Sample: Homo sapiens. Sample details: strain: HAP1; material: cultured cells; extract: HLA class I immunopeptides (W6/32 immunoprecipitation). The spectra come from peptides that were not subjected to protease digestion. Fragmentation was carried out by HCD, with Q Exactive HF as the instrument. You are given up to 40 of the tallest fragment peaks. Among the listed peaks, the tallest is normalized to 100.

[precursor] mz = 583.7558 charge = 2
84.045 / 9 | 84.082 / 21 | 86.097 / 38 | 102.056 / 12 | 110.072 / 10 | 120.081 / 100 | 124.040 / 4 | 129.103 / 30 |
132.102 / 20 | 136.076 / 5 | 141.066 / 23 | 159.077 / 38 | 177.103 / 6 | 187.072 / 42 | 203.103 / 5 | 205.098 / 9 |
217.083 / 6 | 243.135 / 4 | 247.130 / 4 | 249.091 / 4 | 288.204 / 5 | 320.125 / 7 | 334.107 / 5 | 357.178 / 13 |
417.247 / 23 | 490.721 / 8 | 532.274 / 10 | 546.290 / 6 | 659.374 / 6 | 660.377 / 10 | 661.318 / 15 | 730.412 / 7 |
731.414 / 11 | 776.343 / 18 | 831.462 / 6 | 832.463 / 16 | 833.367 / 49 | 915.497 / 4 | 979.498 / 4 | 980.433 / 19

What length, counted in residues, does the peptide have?
Residue count: 10.

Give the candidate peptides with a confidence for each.
GEFGDEDERL, probability 99%

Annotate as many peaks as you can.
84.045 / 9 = immonium E-H2O | 84.082 / 21 = unknown | 86.097 / 38 = immonium L/I | 102.056 / 12 = immonium E | 110.072 / 10 = unknown | 120.081 / 100 = immonium F | 124.040 / 4 = unknown | 129.103 / 30 = unknown |
132.102 / 20 = y1 | 136.076 / 5 = unknown | 141.066 / 23 = unknown | 159.077 / 38 = a2 | 177.103 / 6 = int(FG-CO) | 187.072 / 42 = b2 | 203.103 / 5 = unknown | 205.098 / 9 = int(FG) |
217.083 / 6 = unknown | 243.135 / 4 = unknown | 247.130 / 4 = unknown | 249.091 / 4 = unknown | 288.204 / 5 = y2 | 320.125 / 7 = int(FGD) | 334.107 / 5 = unknown | 357.178 / 13 = unknown |
417.247 / 23 = y3 | 490.721 / 8 = y8++ | 532.274 / 10 = y4 | 546.290 / 6 = unknown | 659.374 / 6 = unknown | 660.377 / 10 = unknown | 661.318 / 15 = y5 | 730.412 / 7 = unknown |
731.414 / 11 = unknown | 776.343 / 18 = y6 | 831.462 / 6 = unknown | 832.463 / 16 = unknown | 833.367 / 49 = y7 | 915.497 / 4 = unknown | 979.498 / 4 = unknown | 980.433 / 19 = y8
Probably mixed in: GEM(+15.99)TALREEL [z=2] - 334.107 is b3; 546.290 is y4; 659.374 is y5; 730.412 is y6; 831.462 is y7